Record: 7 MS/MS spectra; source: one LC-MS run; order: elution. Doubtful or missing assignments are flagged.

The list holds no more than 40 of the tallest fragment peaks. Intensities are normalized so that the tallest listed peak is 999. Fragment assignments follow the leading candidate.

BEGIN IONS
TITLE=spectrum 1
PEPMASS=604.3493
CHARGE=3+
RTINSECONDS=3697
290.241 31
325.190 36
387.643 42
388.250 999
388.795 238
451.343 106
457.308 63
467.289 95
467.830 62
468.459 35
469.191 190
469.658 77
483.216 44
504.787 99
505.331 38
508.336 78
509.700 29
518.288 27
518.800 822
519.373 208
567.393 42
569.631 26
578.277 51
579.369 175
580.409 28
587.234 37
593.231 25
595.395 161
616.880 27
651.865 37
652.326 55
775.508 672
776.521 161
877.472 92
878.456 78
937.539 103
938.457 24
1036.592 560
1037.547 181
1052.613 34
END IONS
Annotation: -
Putative peptide: unassigned

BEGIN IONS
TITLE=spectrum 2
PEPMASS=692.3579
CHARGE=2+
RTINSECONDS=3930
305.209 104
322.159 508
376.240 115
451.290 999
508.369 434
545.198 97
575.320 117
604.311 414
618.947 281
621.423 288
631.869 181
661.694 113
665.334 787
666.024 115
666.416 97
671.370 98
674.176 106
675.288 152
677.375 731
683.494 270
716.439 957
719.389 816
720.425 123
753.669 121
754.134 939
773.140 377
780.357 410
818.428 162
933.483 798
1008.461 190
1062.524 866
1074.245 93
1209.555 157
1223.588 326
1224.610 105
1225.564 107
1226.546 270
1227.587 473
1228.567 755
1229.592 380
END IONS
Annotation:
665.334  y5
780.357  y6
1008.461  y8
376.240  b1
719.389  b4
818.428  b5
933.483  b6
1062.524  b7
1209.555  b8
305.209  cleaved tag
Putative peptide: (tmtpro)-ALDDVDEFR, probability 99%
Order not fixed by the main ion series: L2-D3

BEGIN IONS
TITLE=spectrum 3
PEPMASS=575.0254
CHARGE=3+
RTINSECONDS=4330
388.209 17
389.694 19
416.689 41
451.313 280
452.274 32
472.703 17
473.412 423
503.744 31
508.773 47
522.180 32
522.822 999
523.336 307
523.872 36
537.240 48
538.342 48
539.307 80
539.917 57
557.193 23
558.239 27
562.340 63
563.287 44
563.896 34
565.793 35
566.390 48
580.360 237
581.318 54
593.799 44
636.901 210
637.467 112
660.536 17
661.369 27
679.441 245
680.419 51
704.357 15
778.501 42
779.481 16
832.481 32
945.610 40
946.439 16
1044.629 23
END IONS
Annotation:
451.313  y1
580.360  y2
679.441  y3
778.501  y4
832.481  b5
1044.629  b7
562.340  y2-H2O
Putative peptide: (tmtpro)-VSNVQLVVEK(tmtpro), probability 99%
Order not fixed by the main ion series: V1-Q5

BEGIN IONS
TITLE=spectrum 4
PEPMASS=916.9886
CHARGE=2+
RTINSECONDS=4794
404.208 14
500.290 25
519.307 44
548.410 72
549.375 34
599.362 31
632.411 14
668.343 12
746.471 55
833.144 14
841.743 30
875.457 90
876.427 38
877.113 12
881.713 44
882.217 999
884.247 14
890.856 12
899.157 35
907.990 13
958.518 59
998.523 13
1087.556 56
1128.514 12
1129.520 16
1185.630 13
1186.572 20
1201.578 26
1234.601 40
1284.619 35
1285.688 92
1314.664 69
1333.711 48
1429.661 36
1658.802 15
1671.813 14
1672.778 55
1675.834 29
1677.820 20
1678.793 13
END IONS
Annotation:
500.290  y4
599.362  y5
875.457  y7
1087.556  y9
1201.578  y10
1314.664  y11
1429.661  y12
519.307  b2
632.411  b3
958.518  b6
1234.601  b8
1333.711  b9
1658.802  b12
907.990  p-H2O^2
Putative peptide: (tmtpro)-VDLNPDFEVPVER, probability 99%
Order not fixed by the main ion series: P5-D6, F7-E8, P10-E12

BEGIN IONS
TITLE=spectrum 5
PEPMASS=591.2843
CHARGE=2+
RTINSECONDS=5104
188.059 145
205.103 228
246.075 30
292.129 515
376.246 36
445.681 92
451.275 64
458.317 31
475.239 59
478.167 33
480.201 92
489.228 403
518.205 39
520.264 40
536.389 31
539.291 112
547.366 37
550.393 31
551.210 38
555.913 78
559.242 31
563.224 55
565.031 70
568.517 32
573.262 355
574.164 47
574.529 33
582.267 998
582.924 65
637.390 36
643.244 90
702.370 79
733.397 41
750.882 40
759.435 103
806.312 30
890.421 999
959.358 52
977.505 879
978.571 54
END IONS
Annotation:
205.103  y1
292.129  y2
480.201  y4
643.244  y5
806.312  y6
376.246  b1
539.291  b2
702.370  b3
890.421  b5
977.505  b6
582.267  p-H2O^2
Putative peptide: (tmtpro)-AYYGMSW, probability 98%
Order not fixed by the main ion series: G4-M5

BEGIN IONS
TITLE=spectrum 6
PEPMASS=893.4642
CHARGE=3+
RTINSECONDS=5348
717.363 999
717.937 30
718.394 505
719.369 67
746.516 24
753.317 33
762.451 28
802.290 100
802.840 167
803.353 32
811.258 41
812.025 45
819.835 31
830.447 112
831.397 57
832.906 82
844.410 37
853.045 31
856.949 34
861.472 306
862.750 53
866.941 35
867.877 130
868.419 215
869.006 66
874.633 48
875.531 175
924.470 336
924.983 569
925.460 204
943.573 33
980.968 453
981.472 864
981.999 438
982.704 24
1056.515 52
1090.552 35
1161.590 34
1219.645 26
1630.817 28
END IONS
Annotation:
717.363  y6
830.447  y7
943.573  y8
1090.552  b7
1161.590  b8
Putative peptide: (tmtpro)-WAEQAAEAGC(cam)GSVLLLPPNAYR as its M+1 isotope, probability 60%; alternatively none of these, probability 40%

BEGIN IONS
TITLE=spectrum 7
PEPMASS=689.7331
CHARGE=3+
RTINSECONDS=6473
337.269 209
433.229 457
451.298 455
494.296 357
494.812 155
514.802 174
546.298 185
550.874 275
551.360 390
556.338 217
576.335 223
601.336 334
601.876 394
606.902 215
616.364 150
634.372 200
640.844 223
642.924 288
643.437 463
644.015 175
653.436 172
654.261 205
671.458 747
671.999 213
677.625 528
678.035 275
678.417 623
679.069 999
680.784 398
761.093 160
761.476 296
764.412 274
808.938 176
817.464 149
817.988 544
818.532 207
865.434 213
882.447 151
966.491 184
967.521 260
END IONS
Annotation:
546.298  y4
764.412  y6
865.434  y7
433.229  y7^2
966.491  y8
Putative peptide: (tmtpro)-LVISAAAGITTAFIEER as its M+1 isotope, probability 80%; alternatively none of these, probability 20%

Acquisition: Species sampled: Streptomyces formicae. Recorded for this sample: material: whole-cell biomass; medium: SFM agar; time: 5 days growth. Protease: trypsin. The instrument in this experiment was Orbitrap Eclipse; ions were fragmented by CID.